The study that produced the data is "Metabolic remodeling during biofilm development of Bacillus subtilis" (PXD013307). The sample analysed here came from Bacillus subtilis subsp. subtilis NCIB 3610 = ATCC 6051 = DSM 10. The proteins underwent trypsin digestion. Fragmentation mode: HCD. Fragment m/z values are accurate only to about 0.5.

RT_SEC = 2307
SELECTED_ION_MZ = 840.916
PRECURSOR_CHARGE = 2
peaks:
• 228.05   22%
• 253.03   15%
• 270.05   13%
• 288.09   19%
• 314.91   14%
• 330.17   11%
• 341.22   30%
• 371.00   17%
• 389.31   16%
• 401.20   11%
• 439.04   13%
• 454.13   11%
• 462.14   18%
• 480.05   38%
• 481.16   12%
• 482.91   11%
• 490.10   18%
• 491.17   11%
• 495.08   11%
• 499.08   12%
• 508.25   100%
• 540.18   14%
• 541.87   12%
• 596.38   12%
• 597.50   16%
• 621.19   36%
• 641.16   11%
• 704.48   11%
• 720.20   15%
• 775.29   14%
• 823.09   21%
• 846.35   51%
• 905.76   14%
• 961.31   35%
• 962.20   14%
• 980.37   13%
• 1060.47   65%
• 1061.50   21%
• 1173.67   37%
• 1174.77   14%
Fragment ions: 371.00 b4, 389.31 y3, 480.05 a5 or b10-H2O++, 490.10 b5-H2O, 508.25 b5, 621.19 b6, 704.48 y6, 720.20 b7, 775.29 y7, 846.35 y8, 961.31 y9, 962.20 y9 M+1, 1060.47 y10, 1061.50 y10 M+1, 1173.67 y11, 1174.77 y11 M+1
Best match: [-17.0265]-QATSHIVDAAGEELTR
Estimated confidence: 0.99
Modified residues: cyclisation to pyroglutamate on the N-terminus
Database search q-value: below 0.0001
From protein: Putative prophage capsid protein YqbE (yqbE, P45921)
Measured neutral mass: 1679.817 Da